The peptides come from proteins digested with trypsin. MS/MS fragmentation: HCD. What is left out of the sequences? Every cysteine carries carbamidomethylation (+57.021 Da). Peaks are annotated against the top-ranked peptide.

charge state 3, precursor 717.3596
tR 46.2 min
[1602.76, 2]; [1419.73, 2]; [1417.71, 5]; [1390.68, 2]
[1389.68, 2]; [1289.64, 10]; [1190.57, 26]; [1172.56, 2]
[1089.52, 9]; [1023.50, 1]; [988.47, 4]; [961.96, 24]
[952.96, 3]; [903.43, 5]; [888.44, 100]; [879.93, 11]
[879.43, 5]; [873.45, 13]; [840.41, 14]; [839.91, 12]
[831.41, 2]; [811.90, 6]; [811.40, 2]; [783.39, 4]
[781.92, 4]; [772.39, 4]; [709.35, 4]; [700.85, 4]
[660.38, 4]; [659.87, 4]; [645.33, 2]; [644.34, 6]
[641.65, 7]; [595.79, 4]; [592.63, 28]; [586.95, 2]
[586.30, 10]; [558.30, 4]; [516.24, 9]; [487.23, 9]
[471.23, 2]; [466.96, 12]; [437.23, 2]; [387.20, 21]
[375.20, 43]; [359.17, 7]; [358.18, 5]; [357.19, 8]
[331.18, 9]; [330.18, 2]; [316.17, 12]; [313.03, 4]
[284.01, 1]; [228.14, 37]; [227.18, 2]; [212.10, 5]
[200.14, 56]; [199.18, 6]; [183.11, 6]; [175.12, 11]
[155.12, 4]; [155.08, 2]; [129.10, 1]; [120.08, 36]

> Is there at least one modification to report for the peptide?
No, there is none to report.

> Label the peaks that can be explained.
175.12 y1 +R | 387.20 y3 +PD | 516.24 y4 +E | 644.34 y5 +K | 772.39 y6 +Q | 873.45 y7 +T | 437.23 y7^2+ | 988.47 y8 +D | 1089.52 y9 +T | 1190.57 y10 +T | 595.79 y10^2+ | 1289.64 y11 +V | 645.33 y11^2+ | 1417.71 y12 +Q | 709.35 y12^2+ | 811.40 y14^2+ +GF | 839.91 y15^2+ +G | 888.44 y16^2+ +P | 592.63 y16^3+ | 961.96 y17^2+ +F | 641.65 y17^3+ | 228.14 b2 +NL | 375.20 b3 +F | 586.30 b6 +PGG | 1172.56 y10-18 | 700.85 y12-17^2+ | 879.43 y16-18^2+ | 879.93 y16-17^2+ | 952.96 y17-18^2+ | 357.19 b3-18 | 358.18 b3-17 | 200.14 a2 | 558.30 a6 | 155.08 int(PG) | 212.10 int(PGG) | 359.17 int(FPGG) | 487.23 int(PGGFQ) | 120.08 immonium F | 840.41 y15^2+ 13C

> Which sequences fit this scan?
NLFPGGFQVTTDTQKEPDR, 0.99